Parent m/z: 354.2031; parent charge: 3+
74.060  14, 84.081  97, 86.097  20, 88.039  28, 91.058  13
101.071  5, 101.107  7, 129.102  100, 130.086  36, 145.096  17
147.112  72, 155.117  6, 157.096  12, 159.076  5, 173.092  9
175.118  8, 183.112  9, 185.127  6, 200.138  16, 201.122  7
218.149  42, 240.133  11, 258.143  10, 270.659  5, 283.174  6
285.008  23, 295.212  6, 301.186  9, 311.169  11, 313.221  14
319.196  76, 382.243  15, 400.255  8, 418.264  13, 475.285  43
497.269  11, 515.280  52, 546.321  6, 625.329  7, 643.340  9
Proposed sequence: KALSDAGVTAK
Certainty: 0.99
Modifications: none | Chemical formula: C45H81N13O16 | Share of listed intensity explained: 89% | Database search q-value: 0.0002 | From protein: Chaperone protein DnaK (dnaK, A0A0K2GDF1) | Location: 317-327
Fragment ions: 147.11 y1, 74.06 y1^2+, 218.15 y2, 319.20 y3, 418.26 y4, 475.29 y5, 546.32 y6, 200.14 b2, 313.22 b3, 400.26 b4, 515.28 b5, 258.14 b5^2+, 643.34 b7, 129.10 y1-H2O, 130.09 y1-NH3, 201.12 y2-NH3, 301.19 y3-H2O, 183.11 b2-NH3, 295.21 b3-H2O, 382.24 b4-H2O, 497.27 b5-H2O, 625.33 b7-H2O, 101.11 a1, 145.10 internal TA-CO, 157.10 internal GV, 173.09 internal TA, 185.13 internal AL, 84.08 immonium K-NH3, 86.10 immonium L/I, 88.04 immonium D

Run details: Derived from Nitrospira moscoviensis. Soluble proteins: bead/sonication lysis, TCA precipitation, urea, DTT/IAM, trypsin, high pH RP fractionation (8 fractions). Membranes: French press, ultracentrifugation, DDM solubilisation, LysC/trypsin/chymotrypsin digests, Oasis HLB. Nano-LC DDA on Q Exactive Plus, duplicate injections. Recorded for this sample: run type: fraction series; strain: M-1; genome: NZ_CP011801.1; material: cells; medium: NOB mineral salts medium with nitrite; setting: membrane bioreactor, steady state; extract: soluble protein fraction, high pH reversed-phase fractionated; fraction: high pH fraction 2. Protein digestion was performed with trypsin.